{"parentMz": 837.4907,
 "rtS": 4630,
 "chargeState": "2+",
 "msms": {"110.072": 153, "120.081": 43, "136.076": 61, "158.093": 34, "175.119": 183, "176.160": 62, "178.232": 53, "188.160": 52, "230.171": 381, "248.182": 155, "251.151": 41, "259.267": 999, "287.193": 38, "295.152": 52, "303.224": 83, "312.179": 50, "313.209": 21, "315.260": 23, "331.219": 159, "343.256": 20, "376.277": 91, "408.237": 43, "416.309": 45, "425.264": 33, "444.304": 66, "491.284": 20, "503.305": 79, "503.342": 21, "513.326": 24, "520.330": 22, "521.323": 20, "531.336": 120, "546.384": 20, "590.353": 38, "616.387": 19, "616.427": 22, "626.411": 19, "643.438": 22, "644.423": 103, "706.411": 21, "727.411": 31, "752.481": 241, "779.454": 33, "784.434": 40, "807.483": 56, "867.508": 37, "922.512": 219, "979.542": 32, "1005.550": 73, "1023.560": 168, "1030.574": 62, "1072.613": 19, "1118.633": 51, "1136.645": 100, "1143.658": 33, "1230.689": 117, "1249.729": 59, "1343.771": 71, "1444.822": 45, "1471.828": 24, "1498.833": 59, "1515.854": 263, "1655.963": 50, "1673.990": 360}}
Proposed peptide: (+229.16)-TISLYDTIILHR 99%
Calculated mass: 1672.9715 Da; Precursor error: -2.8 ppm; Explained intensity: 58%; Cleavages seen: 11 of 11; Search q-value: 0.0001; From protein: Bifunctional oligoribonuclease and PAP phosphatase NrnA (nrnA, O34600); Residues whose order the peaks leave open: none
Explained peaks: {"230.171": "tag ion", "1673.990": "parent", "752.481": "y6", "922.512": "b6", "175.119": "y1", "1023.560": "b7", "331.219": "b1", "110.072": "immonium H", "531.336": "b3", "1230.689": "y10", "644.423": "b4", "1136.645": "b8", "303.224": "a1", "1005.550": "b7-H2O", "1343.771": "y11", "444.304": "b2", "1030.574": "y8", "136.076": "immonium Y", "1249.729": "b9", "807.483": "b5", "295.152": "y2-NH3", "1118.633": "b8-H2O", "312.179": "y2", "416.309": "a2", "408.237": "y3-NH3", "251.151": "internal LH", "867.508": "y7", "158.093": "y1-NH3", "425.264": "y3", "1143.658": "y9", "513.326": "b3-H2O", "616.427": "a4", "503.342": "a3", "521.323": "y4-NH3", "626.411": "b4-H2O"}
Apparently also in the isolation window: (+229.16)-GFGVHGFFQVYEPM(+15.99)TEYTR/3 at m/z 837.41, with b3 491.284, b4 590.353, b5 727.411, b6 784.434

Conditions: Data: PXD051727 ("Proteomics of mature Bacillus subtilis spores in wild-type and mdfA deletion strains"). Species of origin: Bacillus subtilis PY79. The sample: strain: PY79; material: mature spores; extract: high pH reversed-phase peptide fraction; fraction: 6. The digestion used trypsin. MS instrument: Orbitrap Fusion.